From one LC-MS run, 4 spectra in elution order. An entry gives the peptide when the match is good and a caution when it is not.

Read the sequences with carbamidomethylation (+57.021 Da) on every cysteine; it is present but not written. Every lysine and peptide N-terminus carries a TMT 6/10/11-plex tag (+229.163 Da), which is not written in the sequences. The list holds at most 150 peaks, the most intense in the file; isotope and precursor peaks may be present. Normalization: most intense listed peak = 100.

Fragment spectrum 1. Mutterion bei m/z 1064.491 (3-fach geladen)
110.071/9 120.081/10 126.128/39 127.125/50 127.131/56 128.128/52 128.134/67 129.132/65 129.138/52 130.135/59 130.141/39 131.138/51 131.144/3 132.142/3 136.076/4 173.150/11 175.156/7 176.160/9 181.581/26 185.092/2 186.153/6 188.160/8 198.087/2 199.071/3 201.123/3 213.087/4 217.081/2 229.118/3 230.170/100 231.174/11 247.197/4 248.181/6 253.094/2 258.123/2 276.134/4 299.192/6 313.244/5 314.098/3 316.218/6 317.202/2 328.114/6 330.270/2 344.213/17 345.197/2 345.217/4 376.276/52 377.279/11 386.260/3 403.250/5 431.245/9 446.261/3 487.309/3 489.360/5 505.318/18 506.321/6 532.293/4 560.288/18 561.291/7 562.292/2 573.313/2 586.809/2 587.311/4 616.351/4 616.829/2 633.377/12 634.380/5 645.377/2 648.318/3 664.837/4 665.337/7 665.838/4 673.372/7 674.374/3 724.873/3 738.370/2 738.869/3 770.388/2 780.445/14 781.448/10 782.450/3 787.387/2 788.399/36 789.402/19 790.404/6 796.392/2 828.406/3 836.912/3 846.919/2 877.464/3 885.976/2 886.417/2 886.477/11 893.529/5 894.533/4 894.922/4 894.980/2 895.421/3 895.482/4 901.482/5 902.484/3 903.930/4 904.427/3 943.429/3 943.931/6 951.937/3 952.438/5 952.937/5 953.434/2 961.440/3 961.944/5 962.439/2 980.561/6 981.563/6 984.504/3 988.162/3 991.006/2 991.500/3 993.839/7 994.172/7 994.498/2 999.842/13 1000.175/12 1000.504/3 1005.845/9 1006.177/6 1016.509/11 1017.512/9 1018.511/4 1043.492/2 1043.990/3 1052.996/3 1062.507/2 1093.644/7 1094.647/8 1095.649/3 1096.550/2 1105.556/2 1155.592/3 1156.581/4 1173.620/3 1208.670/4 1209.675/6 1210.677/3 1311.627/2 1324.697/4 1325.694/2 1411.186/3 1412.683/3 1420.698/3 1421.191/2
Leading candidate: NSELDIDRSS[Phospho]FNT[Phospho]DDLSLFQEK
ID confidence: toss-up
Other contenders: NSELDIDRS[Phospho]SFNT[Phospho]DDLSLFQEK, long shot; NSELDIDRS[Phospho]S[Phospho]FNTDDLSLFQEK, long shot
The site of the modification is ambiguous.
Ion assignments (best match):
mz,ion
230.170,intact tag
128.134,reporter ion
129.132,reporter ion
130.135,reporter ion
127.131,reporter ion
376.276,y1
128.128,reporter ion
129.138,reporter ion
131.138,reporter ion
127.125,reporter ion
126.128,reporter ion
130.141,reporter ion
788.399,b5
789.402,b5 13C
560.288,b3
505.318,y2
344.213,b1
780.445,y4
633.377,y3
1016.509,b7
231.174,intact tag 13C
377.279,y1 13C
120.081,immonium F
781.448,y4 13C
431.245,b2
1017.512,b7 13C
1094.647,y7 13C
1093.644,y7
673.372,b4
561.291,b3 13C
506.321,y2 13C
316.218,a1
790.404,b5 13C2
981.563,y6 13C
980.561,y6
961.944,y14-H3PO4(2+) 13C
634.380,y3 13C
893.529,y5
403.250,a2
901.482,b6
616.351,y3-NH3
894.533,y5 13C
664.837,b10-H3PO4(2+)
532.293,a3
1208.670,y8
345.217,b1 13C
1018.511,b7 13C2
1155.592,b8-NH3
961.440,y14-H3PO4(2+)
782.450,y4 13C2
674.374,b4 13C
1095.649,y7 13C2
131.144,reporter ion
902.484,b6 13C
132.142,reporter ion 13C
487.309,y2-H2O
738.869,b11-H3PO4(2+) 13C
770.388,b5-H2O
645.377,a4
586.809,b8(2+)
562.292,b3 13C2
962.439,y14-H3PO4(2+) 13C2
738.370,b11-H3PO4(2+)

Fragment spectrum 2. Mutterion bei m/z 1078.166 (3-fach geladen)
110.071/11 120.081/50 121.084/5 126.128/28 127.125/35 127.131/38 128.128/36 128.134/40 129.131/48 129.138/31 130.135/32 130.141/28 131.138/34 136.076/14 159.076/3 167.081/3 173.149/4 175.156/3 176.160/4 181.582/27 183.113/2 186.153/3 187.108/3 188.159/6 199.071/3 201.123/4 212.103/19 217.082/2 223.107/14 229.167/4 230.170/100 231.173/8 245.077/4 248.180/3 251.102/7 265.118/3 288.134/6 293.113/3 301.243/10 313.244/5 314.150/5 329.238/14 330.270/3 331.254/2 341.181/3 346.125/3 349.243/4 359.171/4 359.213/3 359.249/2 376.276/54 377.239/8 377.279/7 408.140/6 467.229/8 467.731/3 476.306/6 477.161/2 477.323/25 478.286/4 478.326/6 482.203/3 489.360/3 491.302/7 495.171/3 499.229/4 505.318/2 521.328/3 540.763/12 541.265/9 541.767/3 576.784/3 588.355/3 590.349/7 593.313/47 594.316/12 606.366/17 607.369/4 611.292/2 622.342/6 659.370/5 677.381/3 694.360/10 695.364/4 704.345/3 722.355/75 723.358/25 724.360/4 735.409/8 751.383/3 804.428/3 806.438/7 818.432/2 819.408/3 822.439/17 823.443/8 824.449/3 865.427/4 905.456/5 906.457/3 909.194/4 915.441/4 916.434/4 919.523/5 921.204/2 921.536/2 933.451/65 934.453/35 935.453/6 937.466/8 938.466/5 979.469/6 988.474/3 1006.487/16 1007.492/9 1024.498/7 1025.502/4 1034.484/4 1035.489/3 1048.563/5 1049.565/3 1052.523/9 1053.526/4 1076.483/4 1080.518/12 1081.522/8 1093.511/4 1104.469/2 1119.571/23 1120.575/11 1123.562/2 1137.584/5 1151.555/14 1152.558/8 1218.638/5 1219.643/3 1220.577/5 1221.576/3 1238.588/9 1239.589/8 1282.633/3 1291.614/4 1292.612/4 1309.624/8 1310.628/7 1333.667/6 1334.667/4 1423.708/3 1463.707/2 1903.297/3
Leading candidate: FTDEPNFASAISYEDVLS[Phospho]DSEETK
ID confidence: very likely
Ion assignments:
mz,ion
230.170,intact tag
722.355,b4
933.451,b6
376.276,y1
120.081,immonium F
129.131,reporter ion
593.313,b3
128.134,reporter ion
127.131,reporter ion
128.128,reporter ion
127.125,reporter ion
934.453,b6 13C
131.138,reporter ion
130.135,reporter ion
129.138,reporter ion
126.128,reporter ion
130.141,reporter ion
723.358,b4 13C
477.323,y2
1119.571,y8-H3PO4
212.103,internal-PN
606.366,y3
822.439,y5
1006.487,y7-H3PO4
223.107,internal-SY-CO
136.076,immonium Y
1151.555,b8
1080.518,b7
594.316,b3 13C
1120.575,y8-H3PO4 13C
694.360,a4
1238.588,b9
1052.523,a7
1007.492,y7-H3PO4 13C
735.409,y4
1081.522,b7 13C
1309.624,b10
937.466,y6
377.239,b1
1239.589,b9 13C
823.443,y5 13C
1152.558,b8 13C
231.173,intact tag 13C
377.279,y1 13C
1310.628,b10 13C
251.102,internal-SY
478.326,y2 13C
408.140,internal-YED
1333.667,y10-H3PO4
935.453,b6 13C2
121.084,immonium F 13C
905.456,a6
1218.638,y9-H3PO4
1220.577,b9-H2O
938.466,y6 13C
1291.614,b10-H2O
1053.526,a7 13C
695.364,a4 13C
1292.612,b10-H2O 13C
478.286,b2
245.077,internal-DE
359.171,internal-PNF
349.243,a1
915.441,b6-H2O
607.369,y3 13C
201.123,internal-IS
1334.667,y10-H3PO4 13C
724.360,b4 13C2
1219.643,y9-H3PO4 13C
293.113,internal-YE
1221.576,b9-H2O 13C
819.408,b5
159.076,internal-AS
495.171,internal-SYED
588.355,y3-H2O
265.118,internal-YE-CO
824.449,y5 13C2
906.457,a6 13C
346.125,internal-TDE
704.345,b4-H2O
804.428,y5-H2O
199.071,internal-TD-H2O
1123.562,a8
359.249,y1-NH3
1104.469,y7
183.113,internal-IS-H2O
217.082,internal-TD

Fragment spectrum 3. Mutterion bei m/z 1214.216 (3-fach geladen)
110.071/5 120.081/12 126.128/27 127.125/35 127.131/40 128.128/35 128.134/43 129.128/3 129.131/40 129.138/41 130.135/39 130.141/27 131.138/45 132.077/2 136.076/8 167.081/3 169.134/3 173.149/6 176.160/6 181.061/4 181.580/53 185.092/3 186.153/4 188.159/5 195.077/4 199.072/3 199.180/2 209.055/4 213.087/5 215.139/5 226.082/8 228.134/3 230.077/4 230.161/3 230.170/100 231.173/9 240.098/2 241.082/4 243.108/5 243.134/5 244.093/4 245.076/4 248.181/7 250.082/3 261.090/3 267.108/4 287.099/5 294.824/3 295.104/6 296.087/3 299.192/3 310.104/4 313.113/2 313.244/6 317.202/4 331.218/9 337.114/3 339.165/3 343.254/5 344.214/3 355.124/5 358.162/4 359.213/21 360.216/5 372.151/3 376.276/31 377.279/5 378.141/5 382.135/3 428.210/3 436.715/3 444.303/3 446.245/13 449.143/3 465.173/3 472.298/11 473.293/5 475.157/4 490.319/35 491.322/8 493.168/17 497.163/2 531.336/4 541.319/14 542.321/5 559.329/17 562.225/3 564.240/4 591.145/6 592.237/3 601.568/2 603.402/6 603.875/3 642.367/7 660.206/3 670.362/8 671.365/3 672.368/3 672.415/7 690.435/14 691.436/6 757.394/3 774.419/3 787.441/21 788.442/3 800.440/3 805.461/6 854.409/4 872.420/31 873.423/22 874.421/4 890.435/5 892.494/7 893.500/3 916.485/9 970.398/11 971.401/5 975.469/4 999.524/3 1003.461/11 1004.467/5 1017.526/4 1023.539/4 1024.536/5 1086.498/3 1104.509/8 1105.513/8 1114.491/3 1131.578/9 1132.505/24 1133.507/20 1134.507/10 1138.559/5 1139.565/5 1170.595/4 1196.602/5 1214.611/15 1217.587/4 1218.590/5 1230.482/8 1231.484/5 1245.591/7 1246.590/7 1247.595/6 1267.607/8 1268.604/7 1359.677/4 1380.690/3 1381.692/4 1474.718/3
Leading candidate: ELSES[Phospho]DMELLNQENDGFLEDMSDSINK
ID confidence: very likely
Other contenders: ELS[Phospho]ESDMELLNQENDGFLEDMSDSINK, long shot
The site of the modification is ambiguous.
Ion assignments (best match):
mz,ion
230.170,intact tag
131.138,reporter ion
128.134,reporter ion
129.138,reporter ion
129.131,reporter ion
127.131,reporter ion
130.135,reporter ion
127.125,reporter ion
128.128,reporter ion
490.319,y2
872.420,b6-H3PO4
376.276,y1
130.141,reporter ion
126.128,reporter ion
1132.505,b8-H3PO4
873.423,b6-H3PO4 13C
359.213,b1
1133.507,b8-H3PO4 13C
559.329,b3
690.435,y4
541.319,b3-H2O
120.081,immonium F
970.398,b6
1003.461,b7-H3PO4
472.298,b2
1134.507,b8-H3PO4 13C2
331.218,a1
231.173,intact tag 13C
670.362,b4-H2O
226.082,internal-EN-H2O
1267.607,y9
491.322,y2 13C
1230.482,b8
1245.591,b9-H3PO4
1246.590,b9-H3PO4 13C
892.494,y6
1268.604,y9 13C
805.461,y5
691.436,y4 13C
1247.595,b9-H3PO4 13C2
603.402,y3
287.099,internal-NDG
542.321,b3-H2O 13C
377.279,y1 13C
1004.467,b7-H3PO4 13C
1139.565,y8 13C
1138.559,y8
243.134,internal-EL
215.139,internal-EL-CO
360.216,b1 13C
1231.484,b8 13C
243.108,internal-NQ
971.401,b6 13C
1024.536,y7 13C
473.293,y2-NH3
245.076,internal-ED
230.077,internal-ND
1023.539,y7
531.336,a3
874.421,b6-H3PO4 13C2
358.162,internal-LED
1381.692,y10 13C
244.093,internal-EN
893.500,y6 13C
444.303,a2
228.134,internal-LN
1380.690,y10
261.090,internal-ME
757.394,b5-H3PO4
671.365,b4-H2O 13C
372.151,internal-NQE
129.128,reporter ion
497.163,internal-LSES[Phospho]

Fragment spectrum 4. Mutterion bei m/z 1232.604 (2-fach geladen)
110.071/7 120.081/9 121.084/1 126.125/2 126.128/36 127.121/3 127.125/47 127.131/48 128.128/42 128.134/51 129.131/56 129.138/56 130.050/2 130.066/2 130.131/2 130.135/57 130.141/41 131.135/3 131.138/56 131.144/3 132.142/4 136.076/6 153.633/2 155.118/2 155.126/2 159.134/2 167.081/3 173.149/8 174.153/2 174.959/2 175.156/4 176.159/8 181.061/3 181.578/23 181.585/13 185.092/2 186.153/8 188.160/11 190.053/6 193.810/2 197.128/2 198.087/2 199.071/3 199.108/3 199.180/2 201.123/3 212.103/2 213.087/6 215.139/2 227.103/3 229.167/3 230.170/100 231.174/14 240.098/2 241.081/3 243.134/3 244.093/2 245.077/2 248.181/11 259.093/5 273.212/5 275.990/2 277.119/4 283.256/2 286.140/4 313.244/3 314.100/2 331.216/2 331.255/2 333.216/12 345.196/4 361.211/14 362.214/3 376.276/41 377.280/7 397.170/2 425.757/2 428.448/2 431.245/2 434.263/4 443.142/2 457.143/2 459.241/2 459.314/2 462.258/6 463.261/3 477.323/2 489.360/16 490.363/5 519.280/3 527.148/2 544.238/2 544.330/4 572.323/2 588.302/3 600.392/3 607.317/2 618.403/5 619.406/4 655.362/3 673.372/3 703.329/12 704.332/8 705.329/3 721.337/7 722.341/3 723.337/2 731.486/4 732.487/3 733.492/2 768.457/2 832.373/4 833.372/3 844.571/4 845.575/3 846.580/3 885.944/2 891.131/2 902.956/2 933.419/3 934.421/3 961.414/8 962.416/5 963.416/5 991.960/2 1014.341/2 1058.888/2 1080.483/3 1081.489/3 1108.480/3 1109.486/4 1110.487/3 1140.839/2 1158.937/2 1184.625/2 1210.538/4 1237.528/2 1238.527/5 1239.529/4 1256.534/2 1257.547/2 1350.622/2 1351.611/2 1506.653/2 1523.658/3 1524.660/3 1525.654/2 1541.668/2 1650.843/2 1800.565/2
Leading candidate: MTGS[Phospho]DEEFEIGDILEIK
ID confidence: near certain
Ion assignments:
mz,ion
230.170,intact tag
130.135,reporter ion
131.138,reporter ion
129.131,reporter ion
129.138,reporter ion
128.134,reporter ion
127.131,reporter ion
127.125,reporter ion
128.128,reporter ion
130.141,reporter ion
376.276,y1
126.128,reporter ion
489.360,y2
231.174,intact tag 13C
361.211,b1
333.216,a1
703.329,b5-H3PO4
120.081,immonium F
704.332,b5-H3PO4 13C
961.414,b7-H3PO4
377.280,y1 13C
462.258,b2
962.416,b7-H3PO4 13C
963.416,b7-H3PO4 13C2
618.403,y3
490.363,y2 13C
844.571,y5
286.140,internal-IGD
434.263,a2
619.406,y3 13C
731.486,y4
132.142,reporter ion 13C
832.373,b6-H3PO4
1109.486,b8-H3PO4 13C
732.487,y4 13C
705.329,b5-H3PO4 13C2
127.121,reporter ion
845.575,y5 13C
362.214,b1 13C
519.280,b3
1108.480,b8-H3PO4
131.135,reporter ion
600.392,y3-H2O
588.302,b4-H3PO4
131.144,reporter ion
833.372,b6-H3PO4 13C
1110.487,b8-H3PO4 13C2
463.261,b2 13C
733.492,y4 13C2
1237.528,b9-H3PO4
126.125,reporter ion
130.131,reporter ion
121.084,immonium F 13C

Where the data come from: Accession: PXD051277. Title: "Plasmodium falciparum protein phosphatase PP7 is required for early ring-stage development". Species of origin: Plasmodium falciparum 3D7. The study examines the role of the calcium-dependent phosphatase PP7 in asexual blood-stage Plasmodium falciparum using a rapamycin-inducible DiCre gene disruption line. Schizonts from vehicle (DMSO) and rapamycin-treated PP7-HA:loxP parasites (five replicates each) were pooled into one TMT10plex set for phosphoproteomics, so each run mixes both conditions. Experimental condition: strain: 3D7 DiCre PP7-HA:loxP; material: schizonts (saponin-lysed parasite pellet); medium: RPMI 1640 with Albumax II in human erythrocytes; extract: SMOAC phosphopeptide enrichment, basic reversed-phase fractionation; tmt channels: vehicle (DMSO) vs rapamycin-induced PP7 disruption, 5 each; fraction: fraction 4. Enzyme: trypsin. The mass spectrometer used was Orbitrap Eclipse, with HCD as the fragmentation method.